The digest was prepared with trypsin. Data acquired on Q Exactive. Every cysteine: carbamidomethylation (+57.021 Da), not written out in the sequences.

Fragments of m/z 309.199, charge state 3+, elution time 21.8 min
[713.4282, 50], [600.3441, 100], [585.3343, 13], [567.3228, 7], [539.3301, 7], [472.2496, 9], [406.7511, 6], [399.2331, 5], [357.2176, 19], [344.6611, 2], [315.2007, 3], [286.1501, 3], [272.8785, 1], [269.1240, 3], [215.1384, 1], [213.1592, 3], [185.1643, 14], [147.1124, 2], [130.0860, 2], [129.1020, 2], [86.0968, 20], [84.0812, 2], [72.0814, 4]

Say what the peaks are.
600.3441	y5
713.4282	y6
86.0968	immonium L/I
357.2176	y6++
185.1643	a2
406.7511	y7++
399.2331	internal IER
72.0814	immonium V
315.2007	y3
286.1501	internal ER
213.1592	b2
147.1124	y1
129.1020	y1-H2O
130.0860	y1-NH3
84.0812	immonium K-NH3

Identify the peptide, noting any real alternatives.
1) IVIERPAK 0.99